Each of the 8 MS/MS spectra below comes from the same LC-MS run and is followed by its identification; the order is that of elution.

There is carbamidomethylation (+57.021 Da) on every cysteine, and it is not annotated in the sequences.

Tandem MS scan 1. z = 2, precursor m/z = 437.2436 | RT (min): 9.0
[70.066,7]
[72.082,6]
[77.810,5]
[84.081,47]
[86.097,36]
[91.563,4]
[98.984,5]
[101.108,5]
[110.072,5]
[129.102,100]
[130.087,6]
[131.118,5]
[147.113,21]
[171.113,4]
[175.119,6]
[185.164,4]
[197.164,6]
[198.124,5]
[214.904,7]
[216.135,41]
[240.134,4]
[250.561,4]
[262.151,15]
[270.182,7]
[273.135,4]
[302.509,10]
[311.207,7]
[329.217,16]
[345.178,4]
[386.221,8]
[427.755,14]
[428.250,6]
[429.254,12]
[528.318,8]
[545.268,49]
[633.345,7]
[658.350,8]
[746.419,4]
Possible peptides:
1) SKLPESGR (confidence 90%)
Interpreted peaks:
- 175.119: y1
- 545.268: y5
- 273.135: y5^2+
- 658.350: y6
- 216.135: b2
- 329.217: b3
- 198.124: b2-H2O
- 311.207: b3-H2O
- 70.066: Imm-P
- 84.081: Imm-K-NH3
- 86.097: Imm-L/I
- 101.108: Imm-K

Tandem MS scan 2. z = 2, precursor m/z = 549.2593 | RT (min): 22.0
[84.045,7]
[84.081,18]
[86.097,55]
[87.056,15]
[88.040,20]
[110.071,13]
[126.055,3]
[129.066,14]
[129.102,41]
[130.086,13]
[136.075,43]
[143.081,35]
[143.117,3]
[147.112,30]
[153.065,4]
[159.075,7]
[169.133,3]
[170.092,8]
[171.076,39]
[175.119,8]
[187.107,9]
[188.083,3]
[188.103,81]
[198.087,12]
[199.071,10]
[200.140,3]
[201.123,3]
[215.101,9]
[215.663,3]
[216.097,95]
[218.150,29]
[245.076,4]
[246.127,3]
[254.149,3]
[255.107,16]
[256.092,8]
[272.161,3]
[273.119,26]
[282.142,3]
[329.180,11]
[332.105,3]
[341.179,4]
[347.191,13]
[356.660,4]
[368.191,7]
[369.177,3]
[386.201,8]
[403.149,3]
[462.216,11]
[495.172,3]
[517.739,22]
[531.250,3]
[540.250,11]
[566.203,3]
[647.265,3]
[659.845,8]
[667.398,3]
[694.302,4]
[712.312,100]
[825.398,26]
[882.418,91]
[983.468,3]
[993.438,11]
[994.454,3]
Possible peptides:
1) NTGLYSDEAK (confidence 99%)
Interpreted peaks:
- 147.112: y1
- 218.150: y2
- 347.191: y3
- 462.216: y4
- 712.312: y6
- 356.660: y6^2+
- 825.398: y7
- 882.418: y8
- 983.468: y9
- 216.097: b2
- 273.119: b3
- 386.201: b4
- 129.102: y1-H2O
- 130.086: y1-NH3
- 200.140: y2-H2O
- 201.123: y2-NH3
- 329.180: y3-H2O
- 694.302: y6-H2O
- 198.087: b2-H2O
- 199.071: b2-NH3
- 255.107: b3-H2O
- 256.092: b3-NH3
- 368.191: b4-H2O
- 369.177: b4-NH3
- 531.250: b5-H2O
- 87.056: a1
- 188.103: a2
- 540.250: prec-H2O^2+
- 159.075: int. TG
- 245.076: int. DE
- 254.149: int. TGL-H2O
- 272.161: int. TGL
- 332.105: int. SDE
- 495.172: int. YSDE
- 84.045: Imm-E-H2O
- 84.081: Imm-K-NH3
- 86.097: Imm-L/I
- 88.040: Imm-D
- 136.075: Imm-Y

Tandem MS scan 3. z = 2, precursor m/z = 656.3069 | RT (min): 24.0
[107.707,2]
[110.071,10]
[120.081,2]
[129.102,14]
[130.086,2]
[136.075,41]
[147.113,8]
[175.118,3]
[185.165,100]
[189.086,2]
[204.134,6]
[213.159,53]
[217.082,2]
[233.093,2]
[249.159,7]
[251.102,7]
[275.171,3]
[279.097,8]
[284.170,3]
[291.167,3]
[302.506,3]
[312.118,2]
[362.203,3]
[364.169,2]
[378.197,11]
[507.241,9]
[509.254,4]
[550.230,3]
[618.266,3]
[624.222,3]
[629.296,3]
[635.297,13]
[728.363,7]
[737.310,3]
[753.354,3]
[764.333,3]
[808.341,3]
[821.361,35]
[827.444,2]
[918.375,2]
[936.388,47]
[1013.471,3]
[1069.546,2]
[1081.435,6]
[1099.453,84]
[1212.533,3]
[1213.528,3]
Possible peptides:
1) VLYDGEQESSGK (confidence 99%)
Interpreted peaks:
- 147.113: y1
- 204.134: y2
- 291.167: y3
- 378.197: y4
- 507.241: y5
- 635.297: y6
- 764.333: y7
- 821.361: y8
- 936.388: y9
- 1099.453: y10
- 550.230: y10^2+
- 1212.533: y11
- 213.159: b2
- 129.102: y1-H2O
- 130.086: y1-NH3
- 618.266: y6-NH3
- 918.375: y9-H2O
- 1081.435: y10-H2O
- 185.165: a2
- 189.086: int. ES-CO
- 217.082: int. ES
- 251.102: int. YD-CO
- 279.097: int. YD
- 136.075: Imm-Y
- 1213.528: y11 isotope

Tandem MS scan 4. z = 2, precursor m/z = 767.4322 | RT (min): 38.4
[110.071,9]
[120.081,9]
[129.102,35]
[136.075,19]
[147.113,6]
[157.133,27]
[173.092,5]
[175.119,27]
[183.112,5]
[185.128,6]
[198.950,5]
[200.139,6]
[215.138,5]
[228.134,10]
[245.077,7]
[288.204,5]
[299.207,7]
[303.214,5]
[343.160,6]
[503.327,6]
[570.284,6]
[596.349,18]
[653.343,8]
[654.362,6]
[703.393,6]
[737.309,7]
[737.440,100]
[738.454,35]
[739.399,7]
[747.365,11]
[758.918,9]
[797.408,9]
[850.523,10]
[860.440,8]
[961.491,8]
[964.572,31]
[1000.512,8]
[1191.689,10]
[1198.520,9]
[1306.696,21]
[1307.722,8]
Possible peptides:
1) GAVDGGLNIPHSLKR (confidence 99%)
Interpreted peaks:
- 175.119: y1
- 303.214: y2
- 503.327: y4
- 737.440: y6
- 850.523: y7
- 964.572: y8
- 1191.689: y11
- 596.349: y11^2+
- 703.393: y13^2+
- 228.134: b3
- 343.160: b4
- 570.284: b7
- 797.408: b9
- 200.139: a3
- 758.918: prec-NH3^2+
- 110.071: Imm-H

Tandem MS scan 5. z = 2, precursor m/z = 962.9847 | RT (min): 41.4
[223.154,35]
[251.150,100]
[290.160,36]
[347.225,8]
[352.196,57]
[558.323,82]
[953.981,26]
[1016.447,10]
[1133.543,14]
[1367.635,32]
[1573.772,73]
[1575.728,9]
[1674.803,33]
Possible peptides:
1) HLTPETISNASTDPNSLK (confidence 90%)
Interpreted peaks:
- 347.225: y3
- 558.323: y5
- 1133.543: y11
- 1573.772: y15
- 1674.803: y16
- 251.150: b2
- 352.196: b3
- 1367.635: b13
- 223.154: a2
- 953.981: prec-H2O^2+

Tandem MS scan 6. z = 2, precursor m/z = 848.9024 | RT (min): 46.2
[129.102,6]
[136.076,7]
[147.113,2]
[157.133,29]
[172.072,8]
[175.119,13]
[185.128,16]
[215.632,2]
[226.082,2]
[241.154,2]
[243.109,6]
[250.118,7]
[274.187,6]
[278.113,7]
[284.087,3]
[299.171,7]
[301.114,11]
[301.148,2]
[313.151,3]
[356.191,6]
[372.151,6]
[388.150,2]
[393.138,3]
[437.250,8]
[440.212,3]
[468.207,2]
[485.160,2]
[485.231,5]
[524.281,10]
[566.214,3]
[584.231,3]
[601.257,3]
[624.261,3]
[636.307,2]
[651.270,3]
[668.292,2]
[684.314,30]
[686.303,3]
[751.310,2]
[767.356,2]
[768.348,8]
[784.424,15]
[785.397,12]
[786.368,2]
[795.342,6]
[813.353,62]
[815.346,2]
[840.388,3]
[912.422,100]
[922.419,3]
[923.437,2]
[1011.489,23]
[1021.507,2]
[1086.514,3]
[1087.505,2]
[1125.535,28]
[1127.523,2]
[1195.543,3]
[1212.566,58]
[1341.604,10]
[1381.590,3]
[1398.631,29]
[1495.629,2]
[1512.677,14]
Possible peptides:
1) ALNGESNVVECSYVR (confidence 99%)
Interpreted peaks:
- 175.119: y1
- 274.187: y2
- 437.250: y3
- 524.281: y4
- 684.314: y5
- 813.353: y6
- 912.422: y7
- 1011.489: y8
- 1125.535: y9
- 1212.566: y10
- 1341.604: y11
- 1398.631: y12
- 1512.677: y13
- 185.128: b2
- 299.171: b3
- 356.191: b4
- 485.231: b5
- 686.303: b7
- 795.342: y6-H2O
- 1195.543: y10-NH3
- 1381.590: y12-NH3
- 468.207: b5-NH3
- 668.292: b7-H2O
- 768.348: b8-NH3
- 157.133: a2
- 840.388: prec-NH3^2+
- 172.072: int. NG
- 301.114: int. NGE
- 301.148: int. SNV
- 136.076: Imm-Y

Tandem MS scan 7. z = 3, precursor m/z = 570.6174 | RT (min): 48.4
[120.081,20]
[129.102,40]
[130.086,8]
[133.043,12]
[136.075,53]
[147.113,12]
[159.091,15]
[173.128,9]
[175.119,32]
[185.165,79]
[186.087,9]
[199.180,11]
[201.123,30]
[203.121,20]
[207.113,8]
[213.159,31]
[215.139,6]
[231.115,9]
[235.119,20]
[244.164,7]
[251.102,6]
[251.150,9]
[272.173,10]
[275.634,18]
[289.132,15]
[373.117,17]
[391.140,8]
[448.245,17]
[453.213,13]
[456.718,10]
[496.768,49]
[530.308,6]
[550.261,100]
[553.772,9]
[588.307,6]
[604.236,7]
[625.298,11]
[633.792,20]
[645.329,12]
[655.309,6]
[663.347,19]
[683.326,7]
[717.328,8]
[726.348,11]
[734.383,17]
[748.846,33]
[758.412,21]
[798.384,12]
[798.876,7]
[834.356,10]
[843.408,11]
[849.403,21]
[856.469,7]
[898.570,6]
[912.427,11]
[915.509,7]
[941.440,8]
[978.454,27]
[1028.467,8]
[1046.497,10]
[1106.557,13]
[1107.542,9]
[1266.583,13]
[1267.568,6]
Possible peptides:
1) ENM(ox)VIDPHLDQLNR (confidence 90%)
Interpreted peaks:
- 175.119: y1
- 530.308: y4
- 645.329: y5
- 758.412: y6
- 448.245: y7^2+
- 496.768: y8^2+
- 1107.542: y9
- 373.117: b3-H2O
Further peaks fit a co-eluting peptide: IVMVCKEDALPYDR (3+, m/z 570.28): b2 213.159, y4 550.261, y5 663.347, y6 734.383, y7 849.403, y8 978.454, b9 1046.497, y10 1266.583

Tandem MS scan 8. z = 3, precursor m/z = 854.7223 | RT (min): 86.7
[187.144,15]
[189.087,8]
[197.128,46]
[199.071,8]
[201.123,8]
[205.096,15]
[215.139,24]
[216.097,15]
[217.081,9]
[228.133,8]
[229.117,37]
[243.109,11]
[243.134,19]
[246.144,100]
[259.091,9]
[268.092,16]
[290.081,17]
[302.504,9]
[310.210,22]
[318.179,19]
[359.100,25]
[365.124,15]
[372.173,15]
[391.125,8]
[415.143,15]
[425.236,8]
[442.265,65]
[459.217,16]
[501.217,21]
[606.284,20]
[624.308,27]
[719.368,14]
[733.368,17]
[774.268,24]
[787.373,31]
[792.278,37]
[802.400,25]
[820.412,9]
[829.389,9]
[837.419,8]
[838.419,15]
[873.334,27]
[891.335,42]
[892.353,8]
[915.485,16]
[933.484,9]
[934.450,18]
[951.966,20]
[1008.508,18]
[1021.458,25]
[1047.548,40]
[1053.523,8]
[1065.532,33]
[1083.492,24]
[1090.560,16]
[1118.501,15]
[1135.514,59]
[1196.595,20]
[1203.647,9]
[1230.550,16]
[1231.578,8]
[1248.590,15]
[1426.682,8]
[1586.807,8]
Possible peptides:
1) DTCETGGAVFGCFITNKDFPVLN (confidence 90%)
Interpreted peaks:
- 246.144: y2
- 442.265: y4
- 1047.548: y9
- 217.081: b2
- 792.278: b8
- 228.133: y2-H2O
- 229.117: y2-NH3
- 425.236: y4-NH3
- 199.071: b2-H2O
- 359.100: b3-H2O
- 774.268: b8-H2O
- 873.334: b9-H2O
- 189.087: a2
- 216.097: int. TGG
- 310.210: int. PVL
- 318.179: int. AVF
- 365.124: int. FGC
- 391.125: int. TCE
- 459.217: int. TNKD

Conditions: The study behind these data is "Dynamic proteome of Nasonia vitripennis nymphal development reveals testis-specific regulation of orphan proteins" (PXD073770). The analysed material came from Nasonia vitripennis. Peptides were generated by digestion with trypsin. The instrument was Q Exactive HF.